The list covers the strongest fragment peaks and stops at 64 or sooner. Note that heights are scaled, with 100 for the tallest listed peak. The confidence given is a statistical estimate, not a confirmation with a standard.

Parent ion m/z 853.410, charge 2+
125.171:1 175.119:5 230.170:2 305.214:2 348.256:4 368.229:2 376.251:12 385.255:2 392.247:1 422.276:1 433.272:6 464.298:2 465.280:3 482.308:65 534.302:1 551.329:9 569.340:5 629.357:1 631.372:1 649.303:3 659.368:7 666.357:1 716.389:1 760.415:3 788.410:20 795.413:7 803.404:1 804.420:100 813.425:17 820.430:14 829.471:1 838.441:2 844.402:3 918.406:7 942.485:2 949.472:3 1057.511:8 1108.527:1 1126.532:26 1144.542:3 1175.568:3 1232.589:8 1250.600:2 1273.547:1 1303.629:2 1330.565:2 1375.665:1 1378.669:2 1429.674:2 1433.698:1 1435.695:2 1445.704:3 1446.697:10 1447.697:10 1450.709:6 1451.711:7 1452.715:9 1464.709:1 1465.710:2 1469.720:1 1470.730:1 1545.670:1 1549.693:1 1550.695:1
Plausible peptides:
  [TMTpro]-AGPEEPGDS[Phospho]PPLR 99%
Molecular formula: C64[13C]7H114N17[15N]2O27P
Monoisotopic mass: 1704.8045 Da
Explained intensity: 74%
From protein: Sterol regulatory element-binding protein cleavage-activating protein (SCAP, Q12770)
Location: 843-855
Measured neutral mass: 1704.805 Da
Peak assignments: 804.420 = precursor-H3PO4++ | 482.308 = y4 | 1126.532 = b9-H3PO4 | 788.410 = b5 | 820.430 = y8-H3PO4 | 376.251 = b1 | 551.329 = y5-H3PO4 | 1057.511 = b8 | 1232.589 = y12-H3PO4 | 918.406 = y8 | 659.368 = b4 | 433.272 = b2 | 175.119 = y1 | 348.256 = a1 | 649.303 = y5 | 760.415 = a5 | 949.472 = y9-H3PO4 | 844.402 = precursor-H2O++ | 1175.568 = y11-H3PO4 | 465.280 = y4-NH3 | 305.214 = whole tag | 1330.565 = y12 | 464.298 = y4-H2O | 385.255 = y3 | 368.229 = y3-NH3 | 942.485 = b7 | 631.372 = a4 | 666.357 = y6-H3PO4 | 1273.547 = y11

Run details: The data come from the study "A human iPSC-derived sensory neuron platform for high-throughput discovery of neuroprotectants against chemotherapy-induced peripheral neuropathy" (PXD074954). Derived from Homo sapiens. Sample details: run type: fraction series; extract: Fe-NTA phosphopeptide enrichment; fraction: 18. Cleaved with trypsin. Fragmentation by HCD; spectra measured on Orbitrap Ascend.